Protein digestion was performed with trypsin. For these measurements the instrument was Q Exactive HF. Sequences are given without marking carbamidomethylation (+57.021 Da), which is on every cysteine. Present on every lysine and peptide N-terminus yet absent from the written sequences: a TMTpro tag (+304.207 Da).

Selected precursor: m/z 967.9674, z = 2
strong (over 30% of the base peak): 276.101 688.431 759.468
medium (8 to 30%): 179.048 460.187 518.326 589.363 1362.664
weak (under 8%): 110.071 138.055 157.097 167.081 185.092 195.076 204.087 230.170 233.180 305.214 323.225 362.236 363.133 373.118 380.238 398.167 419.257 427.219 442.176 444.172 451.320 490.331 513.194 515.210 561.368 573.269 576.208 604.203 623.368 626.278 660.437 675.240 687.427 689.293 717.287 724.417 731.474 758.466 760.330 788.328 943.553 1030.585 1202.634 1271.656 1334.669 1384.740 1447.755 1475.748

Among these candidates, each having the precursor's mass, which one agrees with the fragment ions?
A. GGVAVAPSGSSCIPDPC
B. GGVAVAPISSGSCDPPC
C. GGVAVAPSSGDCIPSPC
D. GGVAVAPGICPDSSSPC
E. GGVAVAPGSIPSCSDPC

Select C (GGVAVAPSSGDCIPSPC). Counting the matched b and y ions gives 11 for A, 9 for B, 16 for C, 9 for D and 8 for E.

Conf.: 99%
Peaks accounted for: y(1) (179.048), y(2) (276.101), y(3) (363.133), y(4) (460.187), y(5) (573.269), b(1) (362.236), b(2) (419.257), b(3) (518.326), b(4) (589.363), b(5) (688.431), b(6) (759.468), b(8) (943.553), b(9) (1030.585), b(11) (1202.634), b(12) (1362.664), b(13) (1475.748), y(4)-18 (442.176), a(3) (490.331), a(4) (561.368), a(5) (660.437), a(6) (731.474), a(12) (1334.669), a(13) (1447.755), int GV (157.097), int PS-18 (167.081), int PS (185.092), int PSSGD (444.172), int PSSGDC (604.203), tag ion (305.214)